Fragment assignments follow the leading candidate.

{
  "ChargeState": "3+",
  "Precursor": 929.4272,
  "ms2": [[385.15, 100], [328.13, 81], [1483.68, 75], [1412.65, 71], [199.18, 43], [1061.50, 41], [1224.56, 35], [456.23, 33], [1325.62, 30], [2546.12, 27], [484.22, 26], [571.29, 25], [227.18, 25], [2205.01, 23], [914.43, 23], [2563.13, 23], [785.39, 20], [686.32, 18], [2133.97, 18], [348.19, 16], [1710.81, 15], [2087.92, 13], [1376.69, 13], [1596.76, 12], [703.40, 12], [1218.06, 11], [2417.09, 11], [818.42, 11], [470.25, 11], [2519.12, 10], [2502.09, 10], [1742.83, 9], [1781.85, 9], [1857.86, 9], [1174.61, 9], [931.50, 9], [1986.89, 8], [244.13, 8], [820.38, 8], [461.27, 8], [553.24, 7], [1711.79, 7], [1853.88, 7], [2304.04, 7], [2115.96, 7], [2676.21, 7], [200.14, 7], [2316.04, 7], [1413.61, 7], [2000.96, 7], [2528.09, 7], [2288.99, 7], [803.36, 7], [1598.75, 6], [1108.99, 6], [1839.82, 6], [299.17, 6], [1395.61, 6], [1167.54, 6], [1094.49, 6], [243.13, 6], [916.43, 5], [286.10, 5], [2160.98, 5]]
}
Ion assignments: 244.13 is internal GVS; 299.17 is internal ANL; 328.13 is b3; 385.15 is b4; 456.23 is a5; 470.25 is y4; 484.22 is b5; 553.24 is b6-H2O; 686.32 is y6; 785.39 is y7; 820.38 is y23³⁺; 914.43 is y8; 1061.50 is y9; 1224.56 is y10; 1325.62 is y11; 1395.61 is y12-NH3; 1412.65 is y12; 1483.68 is y13; 1596.76 is y14; 1710.81 is y15; 1781.85 is y16
Best hit: C[+39.9949]LAGVSSEFAANLASTYFEVDTSHAR
Estimated confidence: favoured
Close rivals: nothing close
Measured neutral mass: 2785.260 Da

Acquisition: In terms of species, the sample is from Sordaria macrospora. Digestion enzyme: trypsin. Instrument for these spectra: Q Exactive HF. Processing: isotope clusters collapsed and converted to charge 1; other peaks left as measured.